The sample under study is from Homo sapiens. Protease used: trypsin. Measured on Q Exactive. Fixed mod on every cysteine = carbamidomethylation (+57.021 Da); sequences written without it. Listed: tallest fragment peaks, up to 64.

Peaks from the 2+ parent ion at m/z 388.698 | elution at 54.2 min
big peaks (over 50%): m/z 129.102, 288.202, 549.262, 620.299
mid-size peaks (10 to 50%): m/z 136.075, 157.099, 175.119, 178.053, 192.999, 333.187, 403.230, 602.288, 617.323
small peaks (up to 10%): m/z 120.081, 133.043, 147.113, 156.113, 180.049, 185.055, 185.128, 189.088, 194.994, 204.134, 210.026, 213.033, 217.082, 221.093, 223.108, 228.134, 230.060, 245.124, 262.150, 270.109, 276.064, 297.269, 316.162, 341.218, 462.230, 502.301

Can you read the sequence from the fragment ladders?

With m/z 388.698 and charge 2+, the precursor has a neutral mass of 775.381 Da.

For the y series, read from the C-terminus and start from water plus a proton (19.018):
y1 175.119: +156.101 = R
y2 262.150: +87.031 = S
y3 333.187: +71.037 = A
y4 462.230: +129.043 = E
y5 549.262: +87.032 = S
y6 620.299: +71.037 = A
Interval from the last y ion to the full peptide (MH+): 156.09 = a gap (could be R, or G + V, in either order)

b-ion ladder, read starting at the N-terminus, from a single proton (1.007):
b(n) 157.099: +156.092 = a gap (could be R, or G + V, in either order)
b(n) 228.134: +71.035 = A

Together the steps give (156.092 Da)ASEASR, with each open stretch written as its mass.

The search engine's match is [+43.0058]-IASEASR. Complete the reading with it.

156.092: [+43.0058]-I, 156.090 by calculation
The peptide's calculated mass is 775.382 Da.

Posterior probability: 90%
Peak identities: 129.10 = a1, 157.10 = b1, 175.12 = y1, 189.09 = int. SE-CO, 217.08 = int. SE, 223.11 = y4-NH3^2, 228.13 = b2, 245.12 = y2-NH3, 262.15 = y2, 316.16 = y3-NH3, 333.19 = y3, 462.23 = y4, 549.26 = y5, 620.30 = y6